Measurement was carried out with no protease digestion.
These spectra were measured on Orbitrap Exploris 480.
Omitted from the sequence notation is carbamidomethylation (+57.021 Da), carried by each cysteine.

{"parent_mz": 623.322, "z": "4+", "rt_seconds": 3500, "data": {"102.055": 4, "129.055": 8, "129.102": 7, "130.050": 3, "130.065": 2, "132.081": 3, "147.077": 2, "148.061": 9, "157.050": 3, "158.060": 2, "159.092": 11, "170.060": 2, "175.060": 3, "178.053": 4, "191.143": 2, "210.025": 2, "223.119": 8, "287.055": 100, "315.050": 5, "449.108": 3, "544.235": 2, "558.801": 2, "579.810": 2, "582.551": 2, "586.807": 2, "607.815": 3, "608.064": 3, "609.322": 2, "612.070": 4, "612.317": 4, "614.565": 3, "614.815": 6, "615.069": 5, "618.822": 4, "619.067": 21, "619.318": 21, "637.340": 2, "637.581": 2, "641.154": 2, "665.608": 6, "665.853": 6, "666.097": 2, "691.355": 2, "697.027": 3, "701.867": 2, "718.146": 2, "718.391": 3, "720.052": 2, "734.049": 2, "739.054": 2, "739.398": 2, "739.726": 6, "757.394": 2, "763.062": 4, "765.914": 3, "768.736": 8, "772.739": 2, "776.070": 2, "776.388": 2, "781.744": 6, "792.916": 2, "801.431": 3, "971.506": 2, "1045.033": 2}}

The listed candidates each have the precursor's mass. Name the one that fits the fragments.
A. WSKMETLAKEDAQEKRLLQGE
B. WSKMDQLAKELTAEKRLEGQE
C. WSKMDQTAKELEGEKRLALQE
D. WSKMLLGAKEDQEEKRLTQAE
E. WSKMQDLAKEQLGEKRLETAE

Answer: B
Series b and y, matched ions: 7 for A, 13 for B, 8 for C, 6 for D and 10 for E.

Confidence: very strong
Peak assignments:
m/z 619.07: p-NH3(4+)
m/z 619.32: p-NH3(4+) 13C
m/z 159.09: imm W
m/z 148.06: y1
m/z 768.74: y20(3+)
m/z 665.85: b11(2+)
m/z 781.74: b20(3+)
m/z 739.73: y19(3+)
m/z 618.82: p-H2O(4+)
m/z 102.06: imm E
m/z 801.43: y14(2+)
m/z 697.03: y18(3+)
m/z 130.05: y1-H2O
m/z 765.91: y13(2+)
m/z 720.05: b18(3+)
m/z 637.34: y11(2+)
m/z 739.05: b19(3+)
m/z 701.87: y12(2+)
m/z 757.39: y13-NH3(2+)
m/z 792.92: y14-NH3(2+)
m/z 1045.03: y18(2+)